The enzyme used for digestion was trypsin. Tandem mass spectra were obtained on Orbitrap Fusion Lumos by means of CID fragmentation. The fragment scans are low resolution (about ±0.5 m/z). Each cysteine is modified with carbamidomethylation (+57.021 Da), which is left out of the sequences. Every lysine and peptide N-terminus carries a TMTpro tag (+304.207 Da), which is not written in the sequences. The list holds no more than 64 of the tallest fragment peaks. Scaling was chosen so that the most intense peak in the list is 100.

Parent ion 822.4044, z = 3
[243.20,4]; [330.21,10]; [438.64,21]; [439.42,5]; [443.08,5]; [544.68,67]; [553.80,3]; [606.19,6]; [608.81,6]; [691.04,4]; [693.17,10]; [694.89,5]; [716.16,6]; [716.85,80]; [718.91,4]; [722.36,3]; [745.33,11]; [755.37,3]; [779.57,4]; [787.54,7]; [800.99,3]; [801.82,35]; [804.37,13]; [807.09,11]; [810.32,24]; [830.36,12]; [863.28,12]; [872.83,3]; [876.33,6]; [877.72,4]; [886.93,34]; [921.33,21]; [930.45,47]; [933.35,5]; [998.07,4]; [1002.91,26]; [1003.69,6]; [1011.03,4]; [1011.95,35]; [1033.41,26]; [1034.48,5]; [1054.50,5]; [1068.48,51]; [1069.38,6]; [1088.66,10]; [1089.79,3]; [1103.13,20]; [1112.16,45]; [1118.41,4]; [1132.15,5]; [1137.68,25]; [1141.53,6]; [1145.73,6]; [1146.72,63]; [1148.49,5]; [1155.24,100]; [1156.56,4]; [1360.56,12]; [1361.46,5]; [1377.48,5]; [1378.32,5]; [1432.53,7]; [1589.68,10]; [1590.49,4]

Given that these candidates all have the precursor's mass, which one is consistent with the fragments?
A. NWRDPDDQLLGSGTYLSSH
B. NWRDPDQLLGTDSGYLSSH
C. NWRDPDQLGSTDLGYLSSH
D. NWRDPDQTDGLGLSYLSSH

D (NWRDPDQTDGLGLSYLSSH). Totals of matched b and y ions: 16 for A, 18 for B, 17 for C and 26 for D.

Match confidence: very high
Assigned peaks: 330.21 = y3, 438.64 = b4 2+, 443.08 = y4, 544.68 = b6 2+, 606.19 = y5, 608.81 = b7 2+, 693.17 = y6, 716.85 = b9 2+, 745.33 = b10 2+, 801.82 = b11 2+, 830.36 = b12 2+, 863.28 = y8, 876.33 = b4, 886.93 = b13 2+, 921.33 = b14-H2O 2+, 930.45 = b14 2+, 1002.91 = b15-H2O 2+, 1011.95 = b15 2+, 1033.41 = y10, 1034.48 = y10 isotope, 1068.48 = b16 2+, 1088.66 = b6, 1089.79 = b6 isotope, 1103.13 = b17-H2O 2+, 1112.16 = b17 2+, 1146.72 = b18-H2O 2+, 1148.49 = y11, 1155.24 = b18 2+, 1360.56 = y13-NH3, 1361.46 = y13-NH3 isotope, 1377.48 = y13, 1378.32 = y13 isotope, 1432.53 = b9, 1589.68 = y15, 1590.49 = y15 isotope